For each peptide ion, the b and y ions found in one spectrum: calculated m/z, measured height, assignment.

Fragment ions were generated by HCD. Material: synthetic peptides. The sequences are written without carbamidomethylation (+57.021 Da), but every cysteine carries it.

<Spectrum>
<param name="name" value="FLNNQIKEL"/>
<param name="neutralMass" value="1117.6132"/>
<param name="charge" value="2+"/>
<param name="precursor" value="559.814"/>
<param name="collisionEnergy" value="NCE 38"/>
<masses>132.1019 261.1598 375.2027 389.2395 489.2456 502.3235 617.3042 630.3821 730.3882 744.4250 858.4680 858.4832 971.5520 987.5258</masses>
<heights>27 46 12 100 14 22 14 6 3 9 22 22 6 2</heights>
<assignment>"y1" "b2" "b3" "y3" "b4" "y4" "b5" "y5" "b6" "y6" "y7" "b7" "y8" "b8"</assignment>
</Spectrum>

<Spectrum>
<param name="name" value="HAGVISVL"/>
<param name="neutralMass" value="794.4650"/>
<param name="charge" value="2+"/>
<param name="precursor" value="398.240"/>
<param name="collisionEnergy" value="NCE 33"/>
<masses>132.1019 209.1033 231.1703 266.1248 283.1583 365.1932 478.2773 565.3093 664.3777</masses>
<heights>73 68 11 28 3 100 36 39 5</heights>
<assignment>"y1" "b2" "y2" "b3" "b6²⁺" "b4" "b5" "b6" "b7"</assignment>
</Spectrum>

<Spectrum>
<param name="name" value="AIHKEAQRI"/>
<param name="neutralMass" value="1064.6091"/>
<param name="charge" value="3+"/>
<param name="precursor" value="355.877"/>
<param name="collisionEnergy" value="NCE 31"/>
<masses>288.2030 372.7218 416.2616 441.2512 487.2987 616.3413 744.4363</masses>
<heights>12 13 13 61 22 100 85</heights>
<assignment>"y2" "y6²⁺" "y3" "y7²⁺" "y4" "y5" "y6"</assignment>
</Spectrum>

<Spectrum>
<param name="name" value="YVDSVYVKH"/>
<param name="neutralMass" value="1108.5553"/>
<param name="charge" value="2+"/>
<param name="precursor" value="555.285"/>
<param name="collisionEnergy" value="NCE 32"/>
<masses>156.0768 263.1390 284.1717 366.7056 378.1660 383.2401 424.2191 465.1980 473.7533 546.3035 564.2664 645.3719 732.4039 847.4308 946.4993</masses>
<heights>63 41 32 4 15 12 8 35 10 24 23 10 24 100 18</heights>
<assignment>"y1" "b2" "y2" "y6²⁺" "b3" "y3" "y7²⁺" "b4" "y8²⁺" "y4" "b5" "y5" "y6" "y7" "y8"</assignment>
</Spectrum>

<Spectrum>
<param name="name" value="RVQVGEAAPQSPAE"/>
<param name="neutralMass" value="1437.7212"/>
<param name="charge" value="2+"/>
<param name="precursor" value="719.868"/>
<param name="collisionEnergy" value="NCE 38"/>
<masses>148.0604 219.0975 256.1768 316.1503 370.7061 384.2354 403.1823 406.2247 454.7511 483.3038 531.2409 540.3253 562.2964 628.2937 669.3679 699.3308 740.4050 811.4421 908.4948 1036.5535 1123.5854</masses>
<heights>7 27 2 100 4 5 33 2 1 4 1 3 1 13 27 1 29 92 4 21 27</heights>
<assignment>"y1" "y2" "b2" "y3" "b7²⁺" "b3" "y4" "b8²⁺" "b9²⁺" "b4" "y5" "b5" "b11²⁺" "y6" "b6" "y7" "b7" "b8" "b9" "b10" "b11"</assignment>
</Spectrum>

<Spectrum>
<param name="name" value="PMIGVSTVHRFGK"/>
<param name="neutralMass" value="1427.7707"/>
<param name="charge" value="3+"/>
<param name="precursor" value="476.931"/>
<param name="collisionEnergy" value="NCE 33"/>
<masses>147.1128 204.1343 229.1005 254.1555 322.6850 342.1846 351.2027 372.2192 399.2061 461.7444 466.2591 498.2745 507.3038 515.7933 544.3040 585.3065 600.8460 644.3627 666.3663 743.4311 844.4788 931.5108 1087.6007</masses>
<heights>73 30 71 15 22 21 22 20 14 7 44 8 21 10 100 9 98 75 78 20 16 39 17</heights>
<assignment>"y1" "y2" "b2" "y4²⁺" "y5²⁺" "b3" "y3" "y6²⁺" "b4" "b9²⁺" "y8²⁺" "b5" "y4" "y9²⁺" "y10²⁺" "b6" "y11²⁺" "y5" "y12²⁺" "y6" "y7" "y8" "y10"</assignment>
</Spectrum>

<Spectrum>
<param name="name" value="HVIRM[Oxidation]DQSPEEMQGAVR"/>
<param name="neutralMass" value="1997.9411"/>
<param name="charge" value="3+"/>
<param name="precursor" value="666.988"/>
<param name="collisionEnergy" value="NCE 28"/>
<masses>175.1190 237.1346 384.6947 402.2459 448.7240 492.2400 508.7451 530.3045 552.2611 605.2877 669.8090 790.3876 881.9142 919.4302 931.4484 983.4727 1016.4830</masses>
<heights>13 50 21 19 21 99 71 28 14 20 17 19 100 21 62 36 86</heights>
<assignment>"y1" "b2" "b6²⁺" "y4" "b7²⁺" "b8²⁺" "y9²⁺" "y5" "y10²⁺" "b10²⁺" "b11²⁺" "y7" "y15²⁺" "y8" "y16²⁺" "b8" "y9"</assignment>
</Spectrum>

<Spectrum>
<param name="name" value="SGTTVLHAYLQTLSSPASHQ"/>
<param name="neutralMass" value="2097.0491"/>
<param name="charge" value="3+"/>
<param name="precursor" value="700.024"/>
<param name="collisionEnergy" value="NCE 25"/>
<masses>145.0608 147.0764 246.1084 270.1323 284.1353 313.6483 347.1561 371.1674 384.2060 413.7063 442.2045 446.2245 464.2302 465.7376 522.2797 528.2595 539.2573 559.3086 584.8015 586.3090 626.2892 636.8328 693.3748 696.3675 713.3213 736.8908 767.4046 770.3812 826.4053 826.9232 876.4574 926.9813 927.4531 930.4680 976.4973 977.5051 1043.5520 1055.5116 1168.5957 1171.6106 1272.6583 1385.7423</masses>
<heights>1 2 2 7 8 2 1 5 1 2 2 2 1 2 4 1 51 1 1 13 30 29 2 3 100 5 4 1 21 2 2 2 23 19 1 1 21 3 1 12 8 1</heights>
<assignment>"b2" "y1" "b3" "y5²⁺" "y2" "y6²⁺" "b4" "y3" "b8²⁺" "y8²⁺" "y4" "b5" "y9²⁺" "b9²⁺" "b10²⁺" "y10²⁺" "y5" "b6" "y11²⁺" "b11²⁺" "y6" "b12²⁺" "b13²⁺" "b7" "y7" "b14²⁺" "b8" "y14²⁺" "y8" "y15²⁺" "y16²⁺" "y17²⁺" "y9" "b9" "b19²⁺" "y18²⁺" "b10" "y10" "y11" "b11" "b12" "b13"</assignment>
</Spectrum>

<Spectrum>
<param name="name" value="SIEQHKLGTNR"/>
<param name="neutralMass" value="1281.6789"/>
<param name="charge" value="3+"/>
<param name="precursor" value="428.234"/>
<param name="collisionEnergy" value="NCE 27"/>
<masses>175.1190 201.1234 280.6612 289.1619 330.1660 344.7086 362.1928 390.2096 413.2381 418.7349 447.2310 458.2245 477.2674 541.7887 560.3151 595.2834 598.3307 688.4100 723.3784 825.4689</masses>
<heights>2 15 1 1 1 4 1 2 23 1 18 1 7 100 20 1 8 9 1 4</heights>
<assignment>"y1" "b2" "y5²⁺" "y2" "b3" "y6²⁺" "b6²⁺" "y3" "y7²⁺" "b7²⁺" "y4" "b4" "y8²⁺" "y9²⁺" "y5" "b5" "y10²⁺" "y6" "b6" "y7"</assignment>
</Spectrum>

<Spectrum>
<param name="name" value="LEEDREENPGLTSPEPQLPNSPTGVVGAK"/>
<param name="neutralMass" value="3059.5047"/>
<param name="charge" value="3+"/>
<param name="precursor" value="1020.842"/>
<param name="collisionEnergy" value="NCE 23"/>
<masses>275.1714 374.2398 513.7825 570.3246 585.2571 641.7991 682.8802 692.3230 728.4301 735.8390 795.9279 815.4622 839.4440 848.8867 889.9678 897.4130 901.3898 961.4423 1017.9844 1023.5469 1026.5579 1139.6418 1167.0482 1169.5070 1282.5909 1364.7533 1383.6387 1470.6707 1590.8486 1696.7660</masses>
<heights>9 8 20 11 8 10 75 11 10 10 40 4 23 8 7 4 9 9 25 19 100 10 5 5 27 20 11 27 13 17</heights>
<assignment>"y3" "y4" "y11²⁺" "y12²⁺" "b10²⁺" "b11²⁺" "y14²⁺" "b12²⁺" "y8" "b13²⁺" "y16²⁺" "y9" "y17²⁺" "b15²⁺" "y18²⁺" "b16²⁺" "b7" "b17²⁺" "b18²⁺" "y21²⁺" "y11" "y12" "b21²⁺" "b10" "b11" "y14" "b12" "b13" "y16" "b15"</assignment>
</Spectrum>

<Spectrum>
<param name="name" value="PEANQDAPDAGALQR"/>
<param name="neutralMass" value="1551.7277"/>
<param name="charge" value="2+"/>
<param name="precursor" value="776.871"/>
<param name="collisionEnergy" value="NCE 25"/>
<masses>175.1190 227.1026 298.1397 303.1775 412.1827 416.2616 540.2413 544.3202 615.3573 655.2682 663.8235 726.3053 827.4370 898.4741 938.3850 1013.5010 1141.5596 1255.6025 1326.6396</masses>
<heights>7 29 24 7 14 8 12 21 28 30 9 21 100 54 12 33 9 12 17</heights>
<assignment>"y1" "b2" "b3" "y2" "b4" "y3" "b5" "y5" "y6" "b6" "y13²⁺" "b7" "y8" "y9" "b9" "y10" "y11" "y12" "y13"</assignment>
</Spectrum>

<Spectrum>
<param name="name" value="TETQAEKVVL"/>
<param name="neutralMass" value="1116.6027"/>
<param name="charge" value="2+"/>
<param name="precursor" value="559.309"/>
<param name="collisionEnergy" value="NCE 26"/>
<masses>132.1019 231.0975 231.1703 332.1452 394.6929 444.2271 458.3337 493.7613 587.3763 658.4134 660.2835 786.4720 788.3785 887.4469 986.5153</masses>
<heights>45 56 34 12 15 24 6 17 15 28 14 7 24 100 40</heights>
<assignment>"y1" "b2" "y2" "b3" "b7²⁺" "b8²⁺" "y4" "b9²⁺" "y5" "y6" "b6" "y7" "b7" "b8" "b9"</assignment>
</Spectrum>